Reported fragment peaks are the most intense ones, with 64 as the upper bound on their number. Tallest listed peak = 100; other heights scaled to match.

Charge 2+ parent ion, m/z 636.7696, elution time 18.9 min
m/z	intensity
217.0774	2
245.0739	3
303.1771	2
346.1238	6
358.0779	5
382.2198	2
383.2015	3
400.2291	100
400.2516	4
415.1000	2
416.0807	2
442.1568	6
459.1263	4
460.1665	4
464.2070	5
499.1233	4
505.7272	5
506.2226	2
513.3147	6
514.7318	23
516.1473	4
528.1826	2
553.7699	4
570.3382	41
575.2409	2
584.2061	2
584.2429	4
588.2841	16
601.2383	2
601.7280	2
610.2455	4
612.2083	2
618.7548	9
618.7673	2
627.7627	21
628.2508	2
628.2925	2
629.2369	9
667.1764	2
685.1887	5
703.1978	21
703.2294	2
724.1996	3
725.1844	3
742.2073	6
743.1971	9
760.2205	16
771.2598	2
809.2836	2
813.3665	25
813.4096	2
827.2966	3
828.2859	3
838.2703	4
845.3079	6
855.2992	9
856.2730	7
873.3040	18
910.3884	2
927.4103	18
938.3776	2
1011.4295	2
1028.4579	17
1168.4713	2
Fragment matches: y3+ 400.2291 | y5+ 570.3382 | y6+ 813.3665 | y8++ 514.7318 | b5+ 703.1978 | p-H2O++ 627.7627 | b7+ 873.3040 | y7+ 927.4103 | y8+ 1028.4579 | b6+ 760.2205 | b6-NH3+ 743.1971 | b7-H2O+ 855.2992 | b7-NH3+ 856.2730 | y4+ 513.3147 | b6-H2O+ 742.2073 | b3+ 346.1238 | b4-H2O+ 442.1568 | a7+ 845.3079 | y8-H2O++ 505.7272 | b5-H2O+ 685.1887 | internal NY(ph) 358.0779 | y7++ 464.2070 | internal TNY(ph)G 516.1473 | b4+ 460.1665 | internal TNY(ph) 459.1263 | b2+ 245.0739 | y3-NH3+ 383.2015 | internal NY(ph)GI 528.1826 | internal NY(ph)G 415.1000 | y8-NH3++ 506.2226 | y7-NH3+ 910.3884 | y8-NH3+ 1011.4295 | p-NH3++ 628.2508 | y3-H2O+ 382.2198 | y2+ 303.1771
Proposed peptide: DETNY(ph)GIPQR (0.99)
Modified residues: phosphorylation on Y5; Chemical formula: C50H78N15O22P; Calculated monoisotopic mass: 1271.5183 Da; Precursor mass error: +4.9 ppm; Intensity explained: 80%; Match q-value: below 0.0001; Protein's organism: Homo sapiens; Observed mass: 1271.525 Da; Order not fixed by the main ion series: D1-E2, Q9-R10

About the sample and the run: Species: Homo sapiens. The sample: strain: HEK293T; material: cell lysate; extract: TiO2 phosphopeptide enrichment. For digestion, trypsin was used.